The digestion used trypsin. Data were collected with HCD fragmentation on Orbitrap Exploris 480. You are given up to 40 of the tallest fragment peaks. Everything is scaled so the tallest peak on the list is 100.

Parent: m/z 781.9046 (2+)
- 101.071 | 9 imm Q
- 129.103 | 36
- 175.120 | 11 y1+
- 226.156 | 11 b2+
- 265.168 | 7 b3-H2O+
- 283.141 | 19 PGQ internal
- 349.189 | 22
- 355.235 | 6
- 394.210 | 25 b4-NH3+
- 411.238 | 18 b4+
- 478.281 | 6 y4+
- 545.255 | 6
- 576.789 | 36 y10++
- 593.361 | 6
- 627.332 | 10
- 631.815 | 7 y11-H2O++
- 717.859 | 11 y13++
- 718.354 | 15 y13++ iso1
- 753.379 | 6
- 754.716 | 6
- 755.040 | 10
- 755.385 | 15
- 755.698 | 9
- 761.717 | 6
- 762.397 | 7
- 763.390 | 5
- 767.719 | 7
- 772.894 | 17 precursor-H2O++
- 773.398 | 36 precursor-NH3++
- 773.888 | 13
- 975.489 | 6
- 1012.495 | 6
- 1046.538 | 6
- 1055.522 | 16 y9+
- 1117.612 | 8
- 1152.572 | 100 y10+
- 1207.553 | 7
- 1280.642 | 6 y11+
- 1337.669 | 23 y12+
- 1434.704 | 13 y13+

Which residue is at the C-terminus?
Arginine [R].

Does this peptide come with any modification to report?
No.

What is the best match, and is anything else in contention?
KPGQPPSYTEVFGR (secure)

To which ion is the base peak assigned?
The identity of the m/z 1152.572 peak is y10+: the last 10 residues (PPSYTEVFGR), charge 1+.

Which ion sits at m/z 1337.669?
The ion y12+ gives the peak at m/z 1337.669; it corresponds to the last 12 residues (GQPPSYTEVFGR), charge 1+.

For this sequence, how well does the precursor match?
Computed m/z 781.9017, giving +3.7 ppm error.